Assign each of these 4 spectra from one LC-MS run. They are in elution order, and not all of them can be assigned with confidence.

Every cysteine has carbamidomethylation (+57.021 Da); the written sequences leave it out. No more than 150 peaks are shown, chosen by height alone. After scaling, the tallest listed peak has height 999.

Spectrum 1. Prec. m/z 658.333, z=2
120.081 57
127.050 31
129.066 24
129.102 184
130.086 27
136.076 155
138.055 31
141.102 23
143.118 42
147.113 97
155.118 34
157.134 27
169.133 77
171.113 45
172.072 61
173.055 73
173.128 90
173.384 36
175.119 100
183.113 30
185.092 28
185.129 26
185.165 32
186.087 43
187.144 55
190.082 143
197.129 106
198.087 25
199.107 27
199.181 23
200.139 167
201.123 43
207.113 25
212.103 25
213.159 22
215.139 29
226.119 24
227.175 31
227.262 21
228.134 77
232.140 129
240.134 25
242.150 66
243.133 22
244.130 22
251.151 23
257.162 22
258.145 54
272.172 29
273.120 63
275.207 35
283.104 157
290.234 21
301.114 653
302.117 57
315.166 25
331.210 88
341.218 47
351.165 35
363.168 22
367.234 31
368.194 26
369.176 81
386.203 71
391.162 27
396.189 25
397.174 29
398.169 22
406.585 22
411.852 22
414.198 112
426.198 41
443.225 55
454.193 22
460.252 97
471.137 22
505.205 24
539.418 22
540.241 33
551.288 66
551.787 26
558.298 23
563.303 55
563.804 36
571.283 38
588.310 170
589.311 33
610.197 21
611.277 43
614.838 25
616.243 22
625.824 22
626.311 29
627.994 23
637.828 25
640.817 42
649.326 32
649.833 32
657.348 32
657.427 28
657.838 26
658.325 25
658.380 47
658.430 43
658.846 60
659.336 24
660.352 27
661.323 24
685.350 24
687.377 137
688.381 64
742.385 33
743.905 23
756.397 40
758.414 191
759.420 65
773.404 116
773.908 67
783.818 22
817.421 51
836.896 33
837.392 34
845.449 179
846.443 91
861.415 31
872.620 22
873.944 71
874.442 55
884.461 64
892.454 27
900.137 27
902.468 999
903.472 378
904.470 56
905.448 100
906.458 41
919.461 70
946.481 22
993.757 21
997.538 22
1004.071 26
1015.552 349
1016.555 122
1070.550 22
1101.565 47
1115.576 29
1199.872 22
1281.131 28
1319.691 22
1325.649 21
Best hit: N[Deamidated]GQLGSAVQEVGR
ID confidence: 98%
Lower-ranked matches: -
Elemental formula: C53H90N18O21 | Matched intensity: 56%
Identified fragments: 902.468 [y9], 301.114 [b3], 903.472 [y9 isotope], 1015.552 [y10], 758.414 [y7], 845.449 [y8], 588.310 [y5], 200.139 [internal-VQ-CO], 283.104 [b3-H2O], 687.377 [y6], 232.140 [y2], 1016.555 [y10 isotope], 414.198 [b4], 175.119 [y1], 460.252 [y4], 331.210 [y3], 228.134 [internal-VQ], 173.055 [b2], 386.203 [a4], 242.150 [internal-QL], 759.420 [y7 isotope], 884.461 [y9-H2O], 688.381 [y6 isotope], 273.120 [a3], 302.117 [b3 isotope], 904.470 [y9 2nd isotope], 443.225 [y4-NH3], 563.303 [y11-H2O++], 258.145 [internal-LGS], 171.113 [internal-LG], 186.087 [internal-GQ], 611.277 [b7-H2O], 143.118 [internal-LG-CO], 571.283 [y5-NH3], 563.804 [y11-H2O++ isotope], 589.311 [y5 isotope], 540.241 [b6-H2O], 649.833 [parent-H2O++ isotope], 649.326 [parent-H2O++], 397.174 [b4-NH3], 315.166 [internal-GSAV], 240.134 [internal-LGS-H2O], 396.189 [b4-H2O], 454.193 [b5-NH3], 997.538 [y10-H2O]

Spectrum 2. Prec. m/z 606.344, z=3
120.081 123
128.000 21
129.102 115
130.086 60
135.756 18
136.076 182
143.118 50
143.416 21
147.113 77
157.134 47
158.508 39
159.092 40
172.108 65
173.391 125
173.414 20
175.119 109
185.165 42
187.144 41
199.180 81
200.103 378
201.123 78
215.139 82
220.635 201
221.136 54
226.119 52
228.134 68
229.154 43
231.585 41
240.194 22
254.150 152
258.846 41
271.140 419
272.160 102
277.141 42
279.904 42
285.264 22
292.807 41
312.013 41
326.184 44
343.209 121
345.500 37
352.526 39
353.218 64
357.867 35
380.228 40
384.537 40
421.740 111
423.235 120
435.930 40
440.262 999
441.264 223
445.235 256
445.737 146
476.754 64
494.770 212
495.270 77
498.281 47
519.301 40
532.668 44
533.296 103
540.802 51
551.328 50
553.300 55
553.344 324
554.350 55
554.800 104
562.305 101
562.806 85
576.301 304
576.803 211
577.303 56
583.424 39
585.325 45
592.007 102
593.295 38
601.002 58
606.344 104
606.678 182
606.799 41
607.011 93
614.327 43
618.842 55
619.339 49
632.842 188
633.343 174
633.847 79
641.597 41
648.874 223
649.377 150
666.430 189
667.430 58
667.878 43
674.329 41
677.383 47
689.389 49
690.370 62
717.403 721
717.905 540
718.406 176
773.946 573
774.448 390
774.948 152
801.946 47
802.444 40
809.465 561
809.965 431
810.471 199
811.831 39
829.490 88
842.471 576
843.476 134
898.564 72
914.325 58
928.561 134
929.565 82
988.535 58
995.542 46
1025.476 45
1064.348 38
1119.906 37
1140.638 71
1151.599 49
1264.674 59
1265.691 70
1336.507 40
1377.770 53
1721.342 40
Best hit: [Carbamyl]-GVALHRPDVYLLPPAR
ID confidence: 80%
Lower-ranked matches: something unlisted, 20%
Identified fragments: 440.262 [y4], 717.403 [y12++], 773.946 [y13++], 809.465 [y14++], 717.905 [y12++ isotope], 809.965 [y14++ isotope], 271.140 [b3], 774.448 [y13++ isotope], 200.103 [b2], 553.344 [y5], 576.301 [b10++], 445.235 [b8++], 441.264 [y4 isotope], 648.874 [y11++], 494.770 [b9++], 576.803 [b10++ isotope], 220.635 [y4++], 810.471 [y14++ 2nd isotope], 666.430 [y6], 632.842 [b11++], 606.678 [parent+++ isotope], 136.076 [Imm-Y], 718.406 [y12++ 2nd isotope], 633.343 [b11++ isotope], 774.948 [y13++ 2nd isotope], 649.377 [y11++ isotope], 445.737 [b8++ isotope], 928.561 [y8], 343.209 [y3], 423.235 [y4-NH3], 175.119 [y1], 606.344 [parent+++], 607.011 [parent+++ 2nd isotope], 829.490 [y7], 929.565 [y8 isotope], 633.847 [b11++ 2nd isotope], 495.270 [b9++ isotope], 1140.638 [y10], 172.108 [y3++], 1264.674 [b11], 667.430 [y6 isotope], 988.535 [b9], 577.303 [b10++ 2nd isotope], 554.350 [y5 isotope], 221.136 [y4++ isotope], 1377.770 [b12], 1151.599 [b10], 689.389 [b12++], 677.383 [b6], 326.184 [y3-NH3]

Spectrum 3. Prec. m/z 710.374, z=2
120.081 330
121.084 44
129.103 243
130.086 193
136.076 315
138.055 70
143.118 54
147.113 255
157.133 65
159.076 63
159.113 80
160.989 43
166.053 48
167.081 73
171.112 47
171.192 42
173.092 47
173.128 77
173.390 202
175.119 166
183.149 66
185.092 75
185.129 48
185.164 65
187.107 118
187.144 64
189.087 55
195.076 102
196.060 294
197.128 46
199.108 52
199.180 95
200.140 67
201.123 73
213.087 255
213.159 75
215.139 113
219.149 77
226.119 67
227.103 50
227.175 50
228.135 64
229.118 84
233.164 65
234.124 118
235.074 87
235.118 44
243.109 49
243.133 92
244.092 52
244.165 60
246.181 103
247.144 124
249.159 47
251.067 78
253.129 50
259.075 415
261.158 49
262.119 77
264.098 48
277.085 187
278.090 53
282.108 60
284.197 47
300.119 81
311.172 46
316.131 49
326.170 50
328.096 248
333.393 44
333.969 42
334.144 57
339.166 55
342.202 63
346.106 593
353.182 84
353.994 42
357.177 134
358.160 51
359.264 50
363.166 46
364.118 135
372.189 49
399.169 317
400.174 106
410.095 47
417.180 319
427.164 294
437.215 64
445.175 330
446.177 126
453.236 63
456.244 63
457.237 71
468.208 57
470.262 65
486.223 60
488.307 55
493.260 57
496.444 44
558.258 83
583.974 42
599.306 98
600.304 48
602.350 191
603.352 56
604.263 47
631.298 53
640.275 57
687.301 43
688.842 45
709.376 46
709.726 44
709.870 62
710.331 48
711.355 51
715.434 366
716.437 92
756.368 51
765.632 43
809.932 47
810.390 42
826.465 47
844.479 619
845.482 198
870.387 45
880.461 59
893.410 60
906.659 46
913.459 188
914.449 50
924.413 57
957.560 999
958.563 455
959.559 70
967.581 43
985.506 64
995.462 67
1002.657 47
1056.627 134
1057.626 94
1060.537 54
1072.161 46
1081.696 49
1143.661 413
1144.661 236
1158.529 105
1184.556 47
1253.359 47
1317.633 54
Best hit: none found

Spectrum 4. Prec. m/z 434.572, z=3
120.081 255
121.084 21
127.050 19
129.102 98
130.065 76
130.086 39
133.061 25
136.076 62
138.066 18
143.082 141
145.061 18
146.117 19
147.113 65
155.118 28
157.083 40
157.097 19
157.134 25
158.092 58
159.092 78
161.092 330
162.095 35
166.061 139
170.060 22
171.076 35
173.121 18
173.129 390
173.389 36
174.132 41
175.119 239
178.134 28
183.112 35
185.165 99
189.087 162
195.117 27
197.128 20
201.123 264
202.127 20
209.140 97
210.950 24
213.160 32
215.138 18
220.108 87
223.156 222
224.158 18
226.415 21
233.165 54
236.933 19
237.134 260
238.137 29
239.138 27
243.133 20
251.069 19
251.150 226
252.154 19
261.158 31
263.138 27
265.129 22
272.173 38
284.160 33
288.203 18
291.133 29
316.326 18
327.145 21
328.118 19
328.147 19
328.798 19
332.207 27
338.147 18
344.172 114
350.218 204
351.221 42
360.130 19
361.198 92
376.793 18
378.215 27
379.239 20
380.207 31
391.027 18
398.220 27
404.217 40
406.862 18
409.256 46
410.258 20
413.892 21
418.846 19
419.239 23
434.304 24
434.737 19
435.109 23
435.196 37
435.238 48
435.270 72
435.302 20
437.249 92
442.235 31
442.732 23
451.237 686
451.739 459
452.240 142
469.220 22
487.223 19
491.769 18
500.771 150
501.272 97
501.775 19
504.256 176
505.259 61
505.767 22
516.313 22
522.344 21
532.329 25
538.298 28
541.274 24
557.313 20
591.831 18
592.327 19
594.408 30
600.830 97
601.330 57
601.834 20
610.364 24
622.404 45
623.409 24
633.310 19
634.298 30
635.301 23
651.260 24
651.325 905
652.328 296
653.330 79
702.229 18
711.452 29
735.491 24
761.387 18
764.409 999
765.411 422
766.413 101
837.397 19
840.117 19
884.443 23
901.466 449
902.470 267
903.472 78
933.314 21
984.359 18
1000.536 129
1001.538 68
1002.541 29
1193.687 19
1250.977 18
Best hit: TSIVHLFE[Methyl]WR
ID confidence: 90%
Lower-ranked matches: -
Elemental formula: C62H92N16O15 | Matched intensity: 80%
Identified fragments: 764.409 [y5], 651.325 [y4], 451.237 [y6++], 451.739 [y6++ isotope], 901.466 [y6], 765.411 [y5 isotope], 173.129 [internal-SI-CO], 161.092 [a2], 652.328 [y4 isotope], 902.470 [y6 isotope], 201.123 [internal-SI], 237.134 [internal-VH], 120.081 [Imm-F], 175.119 [y1], 251.150 [internal-HL], 223.156 [internal-HL-CO], 350.218 [internal-IVH], 504.256 [y3], 189.087 [b2], 500.771 [y7++], 452.240 [y6++ 2nd isotope], 1000.536 [y7], 344.172 [y2-NH3], 766.413 [y5 2nd isotope], 185.165 [internal-IV-CO], 501.272 [y7++ isotope], 209.140 [internal-VH-CO], 600.830 [y9++], 437.249 [internal-SIVH], 361.198 [y2], 653.330 [y4 2nd isotope], 159.092 [Imm-W], 903.472 [y6 2nd isotope], 1001.538 [y7 isotope], 505.259 [y3 isotope], 158.092 [y1-NH3], 601.330 [y9++ isotope], 233.165 [internal-LF-CO], 351.221 [internal-IVH isotope], 174.132 [internal-SI-CO isotope], 404.217 [internal-LFE[Methyl]], 162.095 [a2 isotope], 171.076 [b2-H2O], 183.112 [internal-SI-H2O], 284.160 [b3-H2O], 213.160 [internal-IV], 442.235 [y6-H2O++], 261.158 [internal-LF], 634.298 [y4-NH3], 238.137 [internal-VH isotope], 1002.541 [y7 2nd isotope], 291.133 [internal-FE[Methyl]], 538.298 [b5], 398.220 [internal-HLF], 263.138 [internal-FE[Methyl]-CO], 541.274 [internal-HLFE[Methyl]], 884.443 [y6-NH3], 635.301 [y4-NH3 isotope], 442.732 [y6-H2O++ isotope], 121.084 [Imm-F isotope], 557.313 [y8++], 202.127 [internal-SI isotope], 601.834 [y9++ 2nd isotope], 633.310 [y4-H2O], 252.154 [internal-HL isotope], 501.775 [y7++ 2nd isotope], 491.769 [y7-H2O++], 224.158 [internal-HL-CO isotope]

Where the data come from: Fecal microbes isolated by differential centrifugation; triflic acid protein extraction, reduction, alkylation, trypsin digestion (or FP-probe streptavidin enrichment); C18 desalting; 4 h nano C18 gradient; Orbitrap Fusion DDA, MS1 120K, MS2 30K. Sample details: organism: human gut microbiota; material: fecal microbes (stool). The sample was digested using trypsin. MS/MS on Orbitrap Fusion, fragmentation by HCD.